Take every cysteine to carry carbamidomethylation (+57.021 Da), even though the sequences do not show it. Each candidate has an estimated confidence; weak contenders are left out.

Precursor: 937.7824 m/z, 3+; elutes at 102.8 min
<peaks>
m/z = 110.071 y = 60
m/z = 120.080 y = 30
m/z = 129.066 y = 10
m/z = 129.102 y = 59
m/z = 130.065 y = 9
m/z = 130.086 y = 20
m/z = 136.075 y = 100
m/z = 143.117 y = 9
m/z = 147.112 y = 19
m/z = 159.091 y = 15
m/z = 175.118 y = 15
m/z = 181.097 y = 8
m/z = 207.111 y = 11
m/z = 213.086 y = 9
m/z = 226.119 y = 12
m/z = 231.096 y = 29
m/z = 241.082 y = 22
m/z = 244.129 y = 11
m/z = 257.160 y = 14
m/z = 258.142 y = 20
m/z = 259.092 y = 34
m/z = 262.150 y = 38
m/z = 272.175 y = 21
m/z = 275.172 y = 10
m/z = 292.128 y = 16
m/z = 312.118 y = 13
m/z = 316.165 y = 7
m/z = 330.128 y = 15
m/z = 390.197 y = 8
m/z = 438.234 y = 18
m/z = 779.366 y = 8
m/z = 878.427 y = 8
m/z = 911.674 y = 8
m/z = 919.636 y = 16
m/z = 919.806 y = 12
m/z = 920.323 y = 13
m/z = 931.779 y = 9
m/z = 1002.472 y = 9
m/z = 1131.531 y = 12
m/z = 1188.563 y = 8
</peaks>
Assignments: 110.071 -> immonium H | 120.080 -> immonium F | 129.102 -> y1-18 | 130.086 -> y1-17 | 136.075 -> immonium Y | 147.112 -> y1 | 231.096 -> a2 | 241.082 -> b2-18 | 244.129 -> int(DK) | 257.160 -> y2-18 | 258.142 -> y2-17 | 259.092 -> b2 | 275.172 -> y2 | 292.128 -> int(YQ) | 312.118 -> b3-18 | 330.128 -> b3 | 438.234 -> y3 | 931.779 -> prec-18^3 | 1002.472 -> b17^2 | 1131.531 -> b10-17 | 1188.563 -> y9
Proposed peptide: EEAYGLDKIEFLQSHENQEIYQK (prob. 0.90)
Modified residues: none; Chemical formula: C125H187N31O43; Monoisotopic mass: 2810.3399 Da; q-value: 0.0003; Termini: one end was not made by the enzyme

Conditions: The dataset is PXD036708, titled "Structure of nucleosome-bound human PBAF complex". The specimen is from Homo sapiens. enzyme=trypsin. Recorded with HCD fragmentation (instrument: Q Exactive).